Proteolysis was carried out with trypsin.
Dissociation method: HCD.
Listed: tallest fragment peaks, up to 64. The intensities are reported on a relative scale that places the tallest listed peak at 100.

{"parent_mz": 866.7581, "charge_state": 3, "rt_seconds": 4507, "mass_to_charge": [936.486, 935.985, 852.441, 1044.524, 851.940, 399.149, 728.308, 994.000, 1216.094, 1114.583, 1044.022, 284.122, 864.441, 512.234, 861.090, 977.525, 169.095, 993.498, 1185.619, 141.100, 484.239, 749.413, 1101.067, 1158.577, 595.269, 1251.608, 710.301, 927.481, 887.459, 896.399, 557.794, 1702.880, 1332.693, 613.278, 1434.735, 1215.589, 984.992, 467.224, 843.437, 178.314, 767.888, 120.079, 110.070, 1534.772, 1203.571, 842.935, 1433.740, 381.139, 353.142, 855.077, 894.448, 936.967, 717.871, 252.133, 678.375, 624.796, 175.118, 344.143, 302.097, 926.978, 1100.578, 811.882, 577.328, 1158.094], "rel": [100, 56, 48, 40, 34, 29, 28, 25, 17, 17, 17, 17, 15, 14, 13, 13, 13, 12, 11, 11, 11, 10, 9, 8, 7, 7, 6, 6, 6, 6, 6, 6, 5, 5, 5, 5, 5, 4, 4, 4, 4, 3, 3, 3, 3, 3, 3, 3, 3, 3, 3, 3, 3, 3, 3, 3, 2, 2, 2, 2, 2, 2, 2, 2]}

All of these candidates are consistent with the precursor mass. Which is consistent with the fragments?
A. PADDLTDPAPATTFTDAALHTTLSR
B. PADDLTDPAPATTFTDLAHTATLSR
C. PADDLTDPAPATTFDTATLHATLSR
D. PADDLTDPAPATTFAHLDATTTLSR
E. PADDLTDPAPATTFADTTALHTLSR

D, peptide PADDLTDPAPATTFAHLDATTTLSR.

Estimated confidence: high, 99%
Ions assigned:
110.070 imm H
120.079 imm F
141.100 a2
169.095 b2
175.118 y1
284.122 b3
302.097 internal ADD
344.143 internal DDL
381.139 b4-H2O
399.149 b4
484.239 a5
512.234 b5
557.794 y10 2+
577.328 y5
595.269 b6-H2O
613.278 b6
678.375 y6
710.301 b7-H2O
728.308 b7
749.413 y7
767.888 y14 2+
842.935 y16-H2O 2+
843.437 y16-NH3 2+
851.940 y16 2+
852.441 y16 2+ iso1
861.090 parent-NH3 3+
864.441 y8
887.459 y17 2+
896.399 b9
926.978 y18-H2O 2+
927.481 y18-NH3 2+
935.985 y18 2+
936.486 y18 2+ iso1
977.525 y9
984.992 y19-NH3 2+
993.498 y19 2+
994.000 y19 2+ iso1
1044.022 y20 2+
1044.524 y20 2+ iso1
1100.578 y21 2+
1114.583 y10
1158.094 y22 2+
1185.619 y11
1203.571 b24-H2O 2+
1215.589 y23 2+
1332.693 y12
1433.740 y13
1434.735 y13 iso1
1534.772 y14
1702.880 y16